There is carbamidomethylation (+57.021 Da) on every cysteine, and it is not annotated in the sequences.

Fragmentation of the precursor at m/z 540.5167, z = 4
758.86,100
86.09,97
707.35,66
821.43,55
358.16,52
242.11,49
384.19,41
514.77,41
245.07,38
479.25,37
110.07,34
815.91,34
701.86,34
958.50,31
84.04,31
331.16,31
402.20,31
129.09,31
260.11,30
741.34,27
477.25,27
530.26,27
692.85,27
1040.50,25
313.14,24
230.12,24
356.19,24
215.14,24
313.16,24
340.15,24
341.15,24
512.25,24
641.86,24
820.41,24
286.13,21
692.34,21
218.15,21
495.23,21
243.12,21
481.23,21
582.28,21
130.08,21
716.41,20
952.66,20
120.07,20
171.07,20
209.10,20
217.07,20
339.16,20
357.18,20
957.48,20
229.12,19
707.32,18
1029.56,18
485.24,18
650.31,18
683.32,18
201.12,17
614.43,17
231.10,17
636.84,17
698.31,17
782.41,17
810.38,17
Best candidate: TSAAAQLDELMAHLTEMQAK, 99%
Modified residues: none
Chemical formula: C90H151N25O32S2
Monoisotopic mass: 2158.0398 Da
Precursor error: -1.0 ppm
Share of listed intensity explained: 38%
Cleavages seen: 11 of 19
Source protein: Leupaxin (LPXN, O60711)
Taxon: Homo sapiens
Order not fixed by the main ion series: T1-A4, D8-E9, L10-M11, T15-E16, M17-Q18, A19-K20
Assignments: y2-NH3 = 201.12; y2 = 218.15; b4-H2O = 313.16; b4 = 331.16; LDE-H2O internal = 340.15; QLD internal = 357.18; LDE internal = 358.16; b5-H2O = 384.19; b5 = 402.20; y4 = 477.25; y8(2+) = 479.25; b6-H2O = 512.25; y9(2+) = 514.77; b6 = 530.26; y11(2+) = 636.84; y12-H2O(2+) = 692.34; y6 = 707.35; b8-NH3 = 741.34; y13(2+) = 758.86; y7 = 820.41; y8 = 957.48

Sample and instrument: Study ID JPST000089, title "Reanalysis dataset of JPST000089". Taxonomy: Homo sapiens. Sample details: strain: TIG-120; material: dermal fibroblast cells. The proteins were cleaved with trypsin. Instrument = TripleTOF 5600.